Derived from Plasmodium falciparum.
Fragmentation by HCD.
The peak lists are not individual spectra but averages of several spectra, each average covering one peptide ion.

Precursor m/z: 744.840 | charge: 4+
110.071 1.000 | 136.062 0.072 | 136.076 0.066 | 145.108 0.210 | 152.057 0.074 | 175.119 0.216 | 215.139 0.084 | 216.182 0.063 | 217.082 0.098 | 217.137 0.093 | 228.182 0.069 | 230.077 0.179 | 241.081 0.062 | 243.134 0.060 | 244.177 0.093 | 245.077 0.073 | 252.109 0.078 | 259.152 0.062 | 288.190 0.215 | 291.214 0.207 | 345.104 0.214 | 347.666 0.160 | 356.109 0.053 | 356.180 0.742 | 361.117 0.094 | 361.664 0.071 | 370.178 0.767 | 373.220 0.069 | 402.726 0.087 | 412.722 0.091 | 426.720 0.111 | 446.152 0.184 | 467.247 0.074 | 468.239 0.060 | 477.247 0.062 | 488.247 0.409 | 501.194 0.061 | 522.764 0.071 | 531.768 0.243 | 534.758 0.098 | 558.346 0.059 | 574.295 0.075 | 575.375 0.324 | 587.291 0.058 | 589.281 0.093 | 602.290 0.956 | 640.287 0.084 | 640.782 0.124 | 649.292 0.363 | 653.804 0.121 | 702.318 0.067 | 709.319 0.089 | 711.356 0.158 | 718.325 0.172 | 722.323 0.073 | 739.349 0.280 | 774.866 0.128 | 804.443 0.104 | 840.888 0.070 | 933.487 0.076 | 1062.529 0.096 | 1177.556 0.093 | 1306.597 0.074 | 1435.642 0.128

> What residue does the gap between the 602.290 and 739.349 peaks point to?
Gap 137.059: histidine (H), residue mass 137.059.

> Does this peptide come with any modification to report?
The answer is yes: an iTRAQ 4-plex tag on the N-terminus and an iTRAQ 4-plex tag on K21.

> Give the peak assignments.
175.119 y1 +R, 575.375 y3 +QK[+144.1021], 288.190 y3^2, 804.443 y5 +ND, 402.726 y5^2, 933.487 y6 +E, 467.247 y6^2, 1062.529 y7 +E, 531.768 y7^2, 1177.556 y8 +D, 589.281 y8^2, 1306.597 y9 +E, 653.804 y9^2, 1435.642 y10 +E, 718.325 y10^2, 774.866 y11^2 +I, 244.177 b1 +[+144.1021]-V, 373.220 b2 +E, 488.247 b3 +D, 602.290 b4 +N, 739.349 b5 +H, 370.178 b5^2, 426.720 b6^2 +L, 477.247 b7^2 +T, 534.758 b8^2 +D, 649.292 b10^2 +ND, 558.346 y3-NH3, 522.764 y7-H2O^2, 709.319 y10-H2O^2, 722.323 b5-NH3, 361.664 b5-NH3^2, 468.239 b7-H2O^2, 640.287 b10-H2O^2, 640.782 b10-NH3^2, 216.182 a1, 574.295 a4, 711.356 a5, 215.139 LT internal, 217.082 TD internal, 230.077 DN internal, 243.134 IE internal, 245.077 ED internal, 252.109 NH internal, 345.104 DND internal, 361.117 NDM internal, 446.152 TDND internal, 110.071 immonium H, 145.108 whole tag

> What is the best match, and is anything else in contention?
[+144.1021]-VEDNHLTDNDMIEEDEENDQK[+144.1021]R (99%)